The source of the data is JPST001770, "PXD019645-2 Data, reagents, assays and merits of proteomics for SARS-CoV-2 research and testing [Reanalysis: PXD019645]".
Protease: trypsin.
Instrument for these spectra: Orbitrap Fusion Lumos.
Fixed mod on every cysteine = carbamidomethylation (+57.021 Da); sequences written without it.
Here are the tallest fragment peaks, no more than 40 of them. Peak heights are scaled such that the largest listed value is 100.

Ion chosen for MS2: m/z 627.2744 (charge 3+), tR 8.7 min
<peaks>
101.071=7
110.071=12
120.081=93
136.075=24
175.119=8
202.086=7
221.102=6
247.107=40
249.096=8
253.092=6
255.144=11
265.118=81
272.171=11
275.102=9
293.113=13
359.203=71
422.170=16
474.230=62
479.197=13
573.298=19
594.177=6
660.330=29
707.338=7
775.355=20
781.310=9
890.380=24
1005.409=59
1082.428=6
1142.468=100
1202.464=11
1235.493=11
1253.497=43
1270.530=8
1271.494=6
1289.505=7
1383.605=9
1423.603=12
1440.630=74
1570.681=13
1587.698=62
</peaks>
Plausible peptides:
- EYFGLQHDDDSVDSPR (high)
PTMs: none
Formula: C80H114N22O31
Monoisotopic mass: 1878.8020 Da
Intensity explained: 89%
Bonds covered: 14 of 15
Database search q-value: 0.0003
Order taken from the database: E1-Y2
Peak identities:
101.071 imm Q
110.071 imm H
120.081 imm F
136.075 imm Y
175.119 y1
253.092 internal-HD
255.144 y2-NH3
265.118 a2
272.171 y2
275.102 b2-H2O
293.113 b2
359.203 y3
422.170 b3-H2O
474.230 y4
573.298 y5
660.330 y6
775.355 y7
890.380 y8
1005.409 y9
1142.468 y10
1202.464 b10-H2O
1253.497 y11-NH3
1270.530 y11
1289.505 b11-H2O
1383.605 y12
1423.603 y13-NH3
1440.630 y13
1570.681 y14-NH3
1587.698 y14